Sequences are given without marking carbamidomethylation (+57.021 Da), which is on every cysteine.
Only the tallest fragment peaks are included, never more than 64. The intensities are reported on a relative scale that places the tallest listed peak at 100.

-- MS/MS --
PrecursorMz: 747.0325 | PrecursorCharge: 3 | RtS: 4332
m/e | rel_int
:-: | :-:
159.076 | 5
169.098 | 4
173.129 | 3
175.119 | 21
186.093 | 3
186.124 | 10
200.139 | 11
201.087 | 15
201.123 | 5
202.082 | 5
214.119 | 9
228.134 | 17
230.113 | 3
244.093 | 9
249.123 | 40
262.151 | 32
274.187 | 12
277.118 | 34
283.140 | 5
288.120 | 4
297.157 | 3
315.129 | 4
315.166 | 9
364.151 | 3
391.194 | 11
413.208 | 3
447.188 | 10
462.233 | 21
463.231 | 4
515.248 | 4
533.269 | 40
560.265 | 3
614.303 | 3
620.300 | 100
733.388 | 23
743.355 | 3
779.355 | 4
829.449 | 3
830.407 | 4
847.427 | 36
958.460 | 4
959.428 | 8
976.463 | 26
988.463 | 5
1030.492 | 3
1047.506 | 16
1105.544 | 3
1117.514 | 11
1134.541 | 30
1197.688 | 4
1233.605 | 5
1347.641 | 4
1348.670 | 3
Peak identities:
175.12: y1
262.15: y2
391.19: y3
462.23: y4
533.27: y5
620.30: y6
733.39: y7
847.43: y8
976.46: y9
1047.51: y10
1134.54: y11
1233.61: y12
1347.64: y13
277.12: b2
364.15: b3
779.36: b7
1105.54: b10
830.41: y8-NH3
958.46: y9-H2O
1030.49: y10-NH3
1117.51: y11-NH3
447.19: b4-H2O
560.27: b5-H2O
988.46: b9-H2O
249.12: a2
159.08: int(SA)
173.13: int(SL-CO)
186.12: int(NV-CO)
200.14: int(IN-CO)
201.09: int(AE)
201.12: int(SL)
202.08: int(NS)
214.12: int(NV)
228.13: int(IN)
230.11: int(SAA)
244.09: int(EN)
288.12: int(SAE)
297.16: int(INS-H2O)
315.13: int(AEN)
315.17: int(INS)
Possible peptides:
- FESTINSLNVSAENLSAAESR, probability 0.99
Modified residues: none
Mass error: -0.3 ppm
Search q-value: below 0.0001
Precursor neutral mass: 2238.076 Da
Order taken from the database: F1-E2, T4-S7

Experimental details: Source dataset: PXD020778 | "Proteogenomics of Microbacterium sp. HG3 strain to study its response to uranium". The sample comes from Microbacterium sp. Conditions of this sample: strain: HG3. The protease here was trypsin. Run on Q Exactive HF.